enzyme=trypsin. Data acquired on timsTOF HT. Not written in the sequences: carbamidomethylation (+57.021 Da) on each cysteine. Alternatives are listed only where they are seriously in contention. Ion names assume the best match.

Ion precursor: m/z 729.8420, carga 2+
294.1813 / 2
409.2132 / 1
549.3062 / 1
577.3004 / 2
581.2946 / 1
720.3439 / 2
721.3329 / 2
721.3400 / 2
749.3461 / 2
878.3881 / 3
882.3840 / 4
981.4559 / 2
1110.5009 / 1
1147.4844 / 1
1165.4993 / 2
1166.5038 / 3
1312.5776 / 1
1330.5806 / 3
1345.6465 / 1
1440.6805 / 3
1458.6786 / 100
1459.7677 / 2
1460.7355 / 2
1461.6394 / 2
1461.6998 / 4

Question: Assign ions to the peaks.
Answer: 294.1813 is y2; 409.2132 is y3; 549.3062 is a5; 577.3004 is b5; 581.2946 is y5; 721.3329 is parent-NH3++; 749.3461 is b7; 878.3881 is b8; 882.3840 is y8; 981.4559 is y9; 1110.5009 is y10; 1147.4844 is b11-H2O; 1165.4993 is b11; 1166.5038 is b11 isotope; 1312.5776 is b12; 1330.5806 is y12; 1458.6786 is parent

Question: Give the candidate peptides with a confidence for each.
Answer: KGYEVGDEATDFK (99%)

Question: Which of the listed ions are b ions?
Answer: b5, b7, b8, b11 and b12.

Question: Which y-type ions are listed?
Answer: y2, y3, y5, y8, y9, y10 and y12.

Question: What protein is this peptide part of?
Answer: Thioredoxin family protein (D1632_02510, A0A3M7LGZ9), residues 39 to 51 (other genes whose proteins hold it: 1).

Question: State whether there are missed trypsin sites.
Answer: Missed cleavages: 1; C-terminal to K1.